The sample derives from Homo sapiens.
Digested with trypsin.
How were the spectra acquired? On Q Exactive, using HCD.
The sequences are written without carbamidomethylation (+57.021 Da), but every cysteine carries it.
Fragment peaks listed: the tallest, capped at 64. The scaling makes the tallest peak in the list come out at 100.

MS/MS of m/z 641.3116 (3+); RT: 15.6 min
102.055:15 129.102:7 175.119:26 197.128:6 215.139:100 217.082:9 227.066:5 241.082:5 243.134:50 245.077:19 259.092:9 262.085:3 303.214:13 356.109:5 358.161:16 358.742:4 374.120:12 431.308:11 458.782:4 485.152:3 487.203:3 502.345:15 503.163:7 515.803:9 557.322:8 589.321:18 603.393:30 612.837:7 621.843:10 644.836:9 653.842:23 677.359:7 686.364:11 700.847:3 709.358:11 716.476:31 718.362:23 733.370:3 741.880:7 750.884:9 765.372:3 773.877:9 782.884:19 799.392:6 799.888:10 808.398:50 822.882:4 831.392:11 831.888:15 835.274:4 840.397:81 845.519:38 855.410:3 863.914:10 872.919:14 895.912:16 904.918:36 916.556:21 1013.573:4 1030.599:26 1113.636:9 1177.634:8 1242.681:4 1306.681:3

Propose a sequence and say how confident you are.
LEDEEEM(ox)NAELTAKKR
Match probability: 99%

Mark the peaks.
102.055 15 immonium E
129.102 7 n/a
175.119 26 y1+
197.128 6 n/a
215.139 100 a2+
217.082 9 internal-ED-CO
227.066 5 internal-ED-H2O
241.082 5 internal-EE-H2O
243.134 50 b2+
245.077 19 internal-ED
259.092 9 internal-EE
262.085 3 internal-M(ox)N
303.214 13 y2+
356.109 5 internal-EDE-H2O
358.161 16 b3+
358.742 4 y6++
374.120 12 internal-EDE
431.308 11 y3+
458.782 4 y8++
485.152 3 n/a
487.203 3 b4+
502.345 15 y4+
503.163 7 internal-EDEE
515.803 9 y9++
557.322 8 y10-CH4SO++
589.321 18 y10++
603.393 30 y5+
612.837 7 n/a
621.843 10 y11-CH4SO++
644.836 9 y11-H2O++
653.842 23 y11++
677.359 7 n/a
686.364 11 y12-CH4SO++
700.847 3 n/a
709.358 11 y12-H2O++
716.476 31 y6+
718.362 23 y12++
733.370 3 n/a
741.880 7 n/a
750.884 9 y13-CH4SO++
765.372 3 n/a
773.877 9 y13-H2O++
782.884 19 y13++
799.392 6 n/a
799.888 10 n/a
808.398 50 y14-CH4SO++
822.882 4 n/a
831.392 11 y14-H2O++
831.888 15 y14-NH3++
835.274 4 n/a
840.397 81 y14++
845.519 38 y7+
855.410 3 n/a
863.914 10 n/a
872.919 14 y15-CH4SO++
895.912 16 y15-H2O++
904.918 36 y15++
916.556 21 y8+
1013.573 4 y9-NH3+
1030.599 26 y9+
1113.636 9 y10-CH4SO+
1177.634 8 y10+
1242.681 4 y11-CH4SO+
1306.681 3 y11+

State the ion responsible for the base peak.
m/z 215.139 is labelled a2+, which refers to the first 2 residues (LE), charge 1+, minus CO.

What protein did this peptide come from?
Myosin-6 (MYH6, P13533), residues 928 to 943; it is shared, with other genes numbering 1.

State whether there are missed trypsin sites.
2 (after K14 and K15).